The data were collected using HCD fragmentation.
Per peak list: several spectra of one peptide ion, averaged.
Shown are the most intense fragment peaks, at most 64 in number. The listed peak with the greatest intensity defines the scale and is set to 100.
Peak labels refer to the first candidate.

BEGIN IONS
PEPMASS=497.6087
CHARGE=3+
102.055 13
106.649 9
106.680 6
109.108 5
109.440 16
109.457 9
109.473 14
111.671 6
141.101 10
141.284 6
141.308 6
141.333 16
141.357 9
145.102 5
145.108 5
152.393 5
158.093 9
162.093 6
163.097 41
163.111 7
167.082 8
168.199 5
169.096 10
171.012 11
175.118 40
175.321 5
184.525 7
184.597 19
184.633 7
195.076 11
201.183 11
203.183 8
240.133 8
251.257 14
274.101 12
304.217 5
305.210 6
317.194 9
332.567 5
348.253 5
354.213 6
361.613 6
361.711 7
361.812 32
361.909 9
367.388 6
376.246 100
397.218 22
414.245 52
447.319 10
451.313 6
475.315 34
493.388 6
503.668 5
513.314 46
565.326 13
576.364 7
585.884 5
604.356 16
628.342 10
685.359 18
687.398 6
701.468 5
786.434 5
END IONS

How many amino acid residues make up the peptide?
It contains 12 residues.

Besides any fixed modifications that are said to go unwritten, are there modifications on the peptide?
Yes. Modification entry: an iTRAQ 8-plex tag on the N-terminus.

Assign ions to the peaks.
102.055: E immonium | 141.101: internal-PA-CO | 158.093: y1-NH3 | 169.096: internal-PA | 175.118: y1 | 240.133: internal-PAA | 274.101: internal-TGD | 305.210: cleaved tag | 317.194: y3 | 348.253: a1 | 376.246: b1 | 397.218: y4-NH3 | 414.245: y4 | 447.319: a2 | 475.315: b2 | 513.314: y5 | 576.364: a3 | 604.356: b3 | 628.342: y6 | 685.359: y7 | 687.398: b4-H2O

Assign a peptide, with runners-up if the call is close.
[iTRAQ8plex]-AVETTGDVPAAR (secure)

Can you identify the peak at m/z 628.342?
The m/z 628.342 peak is y6, meaning the last 6 residues (DVPAAR), charge 1+.